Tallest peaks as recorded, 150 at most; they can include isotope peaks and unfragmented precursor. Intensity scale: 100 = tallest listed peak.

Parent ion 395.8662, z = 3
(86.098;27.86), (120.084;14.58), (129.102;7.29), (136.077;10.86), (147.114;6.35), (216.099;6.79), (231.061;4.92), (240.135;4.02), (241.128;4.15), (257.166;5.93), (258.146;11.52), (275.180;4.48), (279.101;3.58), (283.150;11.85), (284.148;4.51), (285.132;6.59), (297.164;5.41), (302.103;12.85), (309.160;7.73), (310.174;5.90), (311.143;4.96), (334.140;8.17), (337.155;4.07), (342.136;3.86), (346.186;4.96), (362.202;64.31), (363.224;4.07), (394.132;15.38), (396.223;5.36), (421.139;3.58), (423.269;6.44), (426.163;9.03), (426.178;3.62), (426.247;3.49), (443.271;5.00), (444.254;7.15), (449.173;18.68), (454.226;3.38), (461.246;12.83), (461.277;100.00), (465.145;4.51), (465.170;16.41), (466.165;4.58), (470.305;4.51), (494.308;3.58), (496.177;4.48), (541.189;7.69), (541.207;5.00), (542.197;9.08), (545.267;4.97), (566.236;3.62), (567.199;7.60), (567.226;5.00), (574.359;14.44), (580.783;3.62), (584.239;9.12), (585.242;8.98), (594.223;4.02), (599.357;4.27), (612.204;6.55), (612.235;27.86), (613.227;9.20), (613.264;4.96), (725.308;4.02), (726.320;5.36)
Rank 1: FYDDAIVSQK - 99%
Share of listed intensity explained: 57%
Backbone bonds with an ion: 7 of 9
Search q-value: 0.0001
Observed mass: 1184.577 Da
Peak assignments:
| m/z | ion |
|---|---|
| 147.114 | y1+ |
| 362.202 | y3+ |
| 461.277 | y4+ |
| 574.359 | y5+ |
| 311.143 | b2+ |
| 426.163 | b3+ |
| 541.189 | b4+ |
| 612.235 | b5+ |
| 725.308 | b6+ |
| 129.102 | y1-H2O+ |
| 258.146 | y2-NH3+ |
| 443.271 | y4-H2O+ |
| 444.254 | y4-NH3+ |
| 594.223 | b5-H2O+ |
| 283.150 | a2+ |
| 584.239 | a5+ |
| 216.099 | int(SQ) |
| 231.061 | int(DD) |
| 279.101 | int(YD) |
| 86.098 | immonium L/I |
| 120.084 | immonium F |
| 136.077 | immonium Y |

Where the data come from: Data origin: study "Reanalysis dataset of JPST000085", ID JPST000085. Taxonomy: Homo sapiens. iPSC (585A1) protein digest analysed without prefractionation on a 2-m monolithic silica C18 capillary column, TripleTOF 5600; searched with ProteinPilot, X!Tandem and Comet against UniProt/Swiss-Prot human, 1% FDR. Sample details: strain: 585A1 induced pluripotent stem cell line; material: cells. Proteins were proteolysed with trypsin. Source instrument: TripleTOF 5600.